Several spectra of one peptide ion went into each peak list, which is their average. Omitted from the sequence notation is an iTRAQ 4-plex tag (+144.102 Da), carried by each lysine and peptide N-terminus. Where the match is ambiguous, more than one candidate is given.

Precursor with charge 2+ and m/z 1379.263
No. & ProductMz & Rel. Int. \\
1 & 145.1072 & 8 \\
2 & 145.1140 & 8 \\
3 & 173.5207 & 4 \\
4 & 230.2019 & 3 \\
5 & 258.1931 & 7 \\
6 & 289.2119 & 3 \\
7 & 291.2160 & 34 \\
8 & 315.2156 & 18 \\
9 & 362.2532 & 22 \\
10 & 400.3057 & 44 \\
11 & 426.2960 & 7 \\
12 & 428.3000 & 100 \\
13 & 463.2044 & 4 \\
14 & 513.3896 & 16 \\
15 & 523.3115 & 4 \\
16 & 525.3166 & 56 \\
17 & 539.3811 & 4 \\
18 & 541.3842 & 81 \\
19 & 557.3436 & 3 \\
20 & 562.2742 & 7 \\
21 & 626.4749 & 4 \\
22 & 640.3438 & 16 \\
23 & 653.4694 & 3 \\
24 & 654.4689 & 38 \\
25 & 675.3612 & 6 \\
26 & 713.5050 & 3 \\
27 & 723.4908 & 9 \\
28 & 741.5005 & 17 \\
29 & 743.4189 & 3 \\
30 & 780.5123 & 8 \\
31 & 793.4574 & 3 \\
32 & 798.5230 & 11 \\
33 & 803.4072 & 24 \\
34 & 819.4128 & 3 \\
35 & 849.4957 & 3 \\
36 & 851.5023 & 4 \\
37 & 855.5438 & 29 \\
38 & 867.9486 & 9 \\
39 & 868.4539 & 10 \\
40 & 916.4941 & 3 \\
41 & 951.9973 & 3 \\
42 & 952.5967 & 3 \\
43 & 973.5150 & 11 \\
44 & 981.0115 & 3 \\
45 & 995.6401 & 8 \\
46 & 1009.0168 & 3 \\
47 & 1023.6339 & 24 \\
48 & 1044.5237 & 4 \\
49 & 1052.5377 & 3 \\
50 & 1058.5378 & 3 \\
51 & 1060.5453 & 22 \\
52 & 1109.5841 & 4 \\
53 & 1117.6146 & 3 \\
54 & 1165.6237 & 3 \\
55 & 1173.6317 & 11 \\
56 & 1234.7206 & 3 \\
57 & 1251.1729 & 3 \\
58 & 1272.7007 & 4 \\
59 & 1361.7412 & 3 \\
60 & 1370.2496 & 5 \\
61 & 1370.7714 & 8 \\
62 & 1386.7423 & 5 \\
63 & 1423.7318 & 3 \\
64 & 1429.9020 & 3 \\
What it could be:
1. IGIILSGGPAPGGHNVISGIYDYAK	0.99
Chemical formula: C121[13C]6H201N31[15N]2O35 | Monoisotopic mass: 2756.5105 Da | Matched intensity: 90% | Order not shown by the fragments: P11-G13
Fragment assignments: 428.3000: b3; 541.3842: b4; 525.3166: y3; 400.3057: a3; 654.4689: b5; 291.2160: y1; 855.5438: b8; 1023.6339: b10; 803.4072: y5; 362.2532: y2; 1060.5453: y8; 315.2156: b2; 741.5005: b6; 640.3438: y4; 513.3896: a4; 1173.6317: y9; 798.5230: b7; 973.5150: y7; 868.4539: y15^2 iso1; 723.4908: b6-18; 867.9486: y15^2; 780.5123: b7-18; 1370.7714: p-18^2 iso1; 145.1072: cleaved tag; 995.6401: a10; 562.2742: int PGGHNV; 258.1931: b1; 1386.7423: y11; 1370.2496: p-18^2; 463.2044: int PGGHN; 626.4749: a5; 1272.7007: y10; 1165.6237: y22^2; 849.4957: b17^2; 1009.0168: y19^2; 916.4941: y6; 1234.7206: b13; 1052.5377: y20^2; 743.4189: b15^2; 952.5967: b9; 951.9973: y17^2; 230.2019: a1; 713.5050: a6

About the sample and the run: Organism of origin: Plasmodium falciparum. Note that fragmentation was by HCD.